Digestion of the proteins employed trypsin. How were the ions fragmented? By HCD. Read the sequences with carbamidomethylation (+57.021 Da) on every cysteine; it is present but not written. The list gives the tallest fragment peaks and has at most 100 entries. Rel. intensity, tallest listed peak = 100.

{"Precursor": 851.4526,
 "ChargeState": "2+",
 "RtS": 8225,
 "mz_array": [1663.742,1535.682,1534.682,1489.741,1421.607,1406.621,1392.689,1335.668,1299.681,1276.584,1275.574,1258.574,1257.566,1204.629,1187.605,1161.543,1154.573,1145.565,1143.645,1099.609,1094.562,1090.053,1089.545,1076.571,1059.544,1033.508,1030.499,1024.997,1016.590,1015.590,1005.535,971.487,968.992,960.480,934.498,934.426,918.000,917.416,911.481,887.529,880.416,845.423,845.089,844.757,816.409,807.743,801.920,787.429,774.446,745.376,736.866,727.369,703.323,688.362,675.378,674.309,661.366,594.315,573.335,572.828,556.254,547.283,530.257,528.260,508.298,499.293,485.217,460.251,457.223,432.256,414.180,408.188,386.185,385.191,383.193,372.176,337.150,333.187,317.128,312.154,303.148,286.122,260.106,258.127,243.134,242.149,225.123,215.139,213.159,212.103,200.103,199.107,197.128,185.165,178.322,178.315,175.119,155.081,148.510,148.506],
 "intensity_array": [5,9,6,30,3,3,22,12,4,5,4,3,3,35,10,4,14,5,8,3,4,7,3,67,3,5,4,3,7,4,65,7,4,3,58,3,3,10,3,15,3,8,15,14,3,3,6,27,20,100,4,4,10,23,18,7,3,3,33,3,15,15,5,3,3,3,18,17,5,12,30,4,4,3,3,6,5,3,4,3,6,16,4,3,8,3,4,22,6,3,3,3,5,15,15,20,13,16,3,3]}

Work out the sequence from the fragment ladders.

The precursor's neutral mass is 1700.891 Da, given m/z 851.4526 and charge 2+.

Stepping through the y ions from the C-terminus, beginning from water plus a proton (19.018):
y1 175.119: +156.101 = R
y? 460.251: +285.132 = a gap (could be E + R, or V + W, in either order)
y? 573.335: +113.084 = L/I
y? 688.362: +115.027 = D
y? 787.429: +99.067 = V
y? 934.498: +147.069 = F
y? 1005.535: +71.037 = A
y? 1076.571: +71.036 = A
y? 1204.629: +128.058 = Q
y? 1335.668: +131.039 = M
y? 1392.689: +57.021 = G
y? 1489.741: +97.052 = P
Last y ion to MH+: 212.16 = a gap (could be L/I + V, in either order)

Series: b; read from: N-terminus; start: a proton (1.007):
b2 213.159: +212.152 = a gap (could be L/I + V, in either order)
b? 1299.681: +1086.522 = a gap (residues unknown)
(MH+ - H2O) less the final b ion: 384.21 = a gap (residues unknown)

Across the two ladders, b 1299.681 to the complement of y 460.251: 57.03 = G
Across the two ladders, b 1299.681 to the complement of y 175.119: 228.11 = a gap (could be D + L/I, or E + V, or M + P, or N + N, in either order)

So far the sequence reads <gap 212.152>PGMQAAFVDLG<gap 228.11>R, with masses in place of the unread parts. Read L as L or I.

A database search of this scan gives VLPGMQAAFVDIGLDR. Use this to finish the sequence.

The gap of 212.152 is VL, calculated 212.152.
The gap of 228.11 is LD, calculated 228.111.
The whole peptide comes to 1700.892 Da, against 1700.891 measured.

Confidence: 0.99
Labelled peaks:
155.081: int. PG
175.119: y1
185.165: a2
200.103: int. QA
213.159: b2
260.106: int. MQ
286.122: int. PGM
317.128: int. GMQ
414.180: int. PGMQ
460.251: y4
485.217: int. PGMQA
556.254: int. PGMQAA
573.335: y5
688.362: y6
736.866: y14-NH3(2+)
745.376: y14(2+)
787.429: y7
801.920: y15(2+)
934.498: y8
1005.535: y9
1059.544: y10-NH3
1076.571: y10
1187.605: y11-NH3
1204.629: y11
1299.681: b13
1335.668: y12
1392.689: y13
1489.741: y14